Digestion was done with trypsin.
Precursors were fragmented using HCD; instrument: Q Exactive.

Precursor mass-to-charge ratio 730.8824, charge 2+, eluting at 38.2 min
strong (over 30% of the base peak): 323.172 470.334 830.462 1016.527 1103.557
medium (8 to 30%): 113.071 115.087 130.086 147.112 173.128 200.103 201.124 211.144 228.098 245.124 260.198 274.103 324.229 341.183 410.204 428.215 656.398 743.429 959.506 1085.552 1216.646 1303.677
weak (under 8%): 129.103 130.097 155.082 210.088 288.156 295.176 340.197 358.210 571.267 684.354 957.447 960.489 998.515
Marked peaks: y(1) (147.112), y(2) (260.198), y(4) (470.334), y(6) (656.398), y(7) (743.429), y(8) (830.462), y(9) (959.506), y(10) (1016.527), y(11) (1103.557), y(12) (1216.646), y(13) (1303.677), b(2) (245.124), b(3) (358.210), y(1)-H2O (129.103), y(1)-NH3 (130.086), y(10)-H2O (998.515), y(11)-H2O (1085.552), b(2)-NH3 (228.098), b(3)-H2O (340.197), b(3)-NH3 (341.183), b(4)-NH3 (428.215), a(1) (130.097), internal SL-CO (173.128), internal SL (201.124), internal PL (211.144), internal SGE (274.103), internal SLS (288.156), internal PLI (324.229)
Top candidate: R[Deamidated]SLSGESSGEPLIK - 90%
PTMs: citrullination on R1
Calculated monoisotopic mass: 1459.7518 Da
Precursor mass error: -1.1 ppm
Share of listed intensity explained: 83%